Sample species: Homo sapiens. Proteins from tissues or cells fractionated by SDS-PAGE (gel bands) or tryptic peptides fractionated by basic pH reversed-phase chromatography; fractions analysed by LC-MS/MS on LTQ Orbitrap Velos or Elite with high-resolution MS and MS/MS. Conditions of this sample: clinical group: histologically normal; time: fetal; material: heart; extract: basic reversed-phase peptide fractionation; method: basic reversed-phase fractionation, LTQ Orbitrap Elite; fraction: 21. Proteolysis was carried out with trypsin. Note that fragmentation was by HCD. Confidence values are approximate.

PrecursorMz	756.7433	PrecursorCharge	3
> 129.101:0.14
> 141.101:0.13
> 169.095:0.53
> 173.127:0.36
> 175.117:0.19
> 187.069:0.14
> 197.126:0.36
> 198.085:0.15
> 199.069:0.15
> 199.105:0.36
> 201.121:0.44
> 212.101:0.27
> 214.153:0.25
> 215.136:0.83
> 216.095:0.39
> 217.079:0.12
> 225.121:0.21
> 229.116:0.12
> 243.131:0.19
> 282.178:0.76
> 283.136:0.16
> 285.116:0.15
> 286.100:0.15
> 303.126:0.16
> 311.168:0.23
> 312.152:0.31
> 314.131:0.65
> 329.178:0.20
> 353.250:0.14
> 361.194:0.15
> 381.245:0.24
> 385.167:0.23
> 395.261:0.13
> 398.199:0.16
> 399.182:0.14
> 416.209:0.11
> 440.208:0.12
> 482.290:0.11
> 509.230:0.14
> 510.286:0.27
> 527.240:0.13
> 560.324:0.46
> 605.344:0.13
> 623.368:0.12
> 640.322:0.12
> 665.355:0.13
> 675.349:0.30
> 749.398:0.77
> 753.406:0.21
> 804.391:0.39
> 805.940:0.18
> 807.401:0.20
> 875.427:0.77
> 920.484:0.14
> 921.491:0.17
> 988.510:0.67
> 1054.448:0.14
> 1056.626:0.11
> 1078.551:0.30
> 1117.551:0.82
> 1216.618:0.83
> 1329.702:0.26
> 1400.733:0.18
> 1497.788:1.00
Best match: QLSQ[+0.9840]SLLPAIVELAEDAKWR
How sure: 0.40
Other contenders: Q[+0.9840]LSQSLLPAIVELAEDAKWR (prob. 0.35); QLSQSLLPAIVELAEDAKWR picked at isotope +1 (prob. 0.20)
Assigned peaks under the best match: 175.117 y1; 361.194 y2; 560.324 y4; 675.349 y5; 804.391 y6; 875.427 y7; 988.510 y8; 1117.551 y9; 1216.618 y10; 1329.702 y11; 665.355 y11++; 1400.733 y12; 1497.788 y13; 749.398 y13++; 805.940 y14++; 329.178 b3; 225.121 b2-NH3; 311.168 b3-H2O; 312.152 b3-NH3; 440.208 b4-H2O; 527.240 b5-H2O; 640.322 b6-H2O; 753.406 b7-H2O; 921.491 b9-H2O; 214.153 a2; 141.101 internal-PA-CO; 169.095 internal-PA; 173.127 internal-LS-CO; 187.069 internal-DA; 199.069 internal-SQ[+0.9840]-H2O; 201.121 internal-LS; 215.136 internal-EL-CO; 217.079 internal-SQ[+0.9840]; 229.116 internal-VE; 243.131 internal-EL; 282.178 internal-LPA; 381.245 internal-PAIV; 395.261 internal-LLPA; 510.286 internal-PAIVE; 623.368 internal-PAIVEL